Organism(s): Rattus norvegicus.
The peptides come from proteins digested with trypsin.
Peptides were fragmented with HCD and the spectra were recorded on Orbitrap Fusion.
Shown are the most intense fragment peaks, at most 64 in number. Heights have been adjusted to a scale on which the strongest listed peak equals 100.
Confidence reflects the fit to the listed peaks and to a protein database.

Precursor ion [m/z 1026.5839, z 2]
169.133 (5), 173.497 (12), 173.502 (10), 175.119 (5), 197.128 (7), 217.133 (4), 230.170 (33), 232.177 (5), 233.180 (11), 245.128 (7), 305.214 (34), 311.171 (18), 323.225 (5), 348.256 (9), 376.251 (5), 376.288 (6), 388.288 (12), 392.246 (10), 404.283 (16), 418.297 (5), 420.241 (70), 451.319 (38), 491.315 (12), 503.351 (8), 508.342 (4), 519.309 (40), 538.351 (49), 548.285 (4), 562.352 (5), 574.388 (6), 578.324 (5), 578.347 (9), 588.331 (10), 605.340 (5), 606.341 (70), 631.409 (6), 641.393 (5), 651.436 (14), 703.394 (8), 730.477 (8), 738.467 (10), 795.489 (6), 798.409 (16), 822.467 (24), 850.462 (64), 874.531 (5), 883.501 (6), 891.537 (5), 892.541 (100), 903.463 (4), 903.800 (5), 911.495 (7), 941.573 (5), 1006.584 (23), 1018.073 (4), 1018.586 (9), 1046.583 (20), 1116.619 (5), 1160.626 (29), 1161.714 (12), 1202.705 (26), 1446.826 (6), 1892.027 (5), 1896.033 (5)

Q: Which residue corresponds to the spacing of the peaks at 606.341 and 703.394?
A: The gap equals 97.053 and corresponds to proline (P), which has a residue mass of 97.053.

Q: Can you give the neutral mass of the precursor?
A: Computed: 2051.153 Da. Method: (m/z − 1.00728) × 2.

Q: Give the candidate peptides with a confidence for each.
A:
- [TMTpro]-DVSPFPVNPGSISK[TMTpro] - 99%

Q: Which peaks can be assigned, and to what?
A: 169.133 is int PV-CO; 197.128 is int PV; 217.133 is int PF-CO; 245.128 is int PF; 305.214 is cleaved tag; 311.171 is int PVN; 392.246 is a1; 420.241 is b1; 451.319 is y1; 491.315 is a2; 519.309 is b2; 538.351 is y2; 578.347 is a3; 588.331 is b3-H2O; 606.341 is b3; 651.436 is y3; 703.394 is b4; 738.467 is y4; 795.489 is y5; 822.467 is a5; 850.462 is b5; 874.531 is y6-H2O; 892.541 is y6; 1006.584 is y7; 1018.073 is p-NH3++; 1018.586 is a7; 1046.583 is b7; 1160.626 is b8; 1202.705 is y9; 1446.826 is y11

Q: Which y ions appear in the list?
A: y1, y2, y3, y4, y5, y6, y7, y9 and y11.

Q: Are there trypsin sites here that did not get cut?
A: Zero.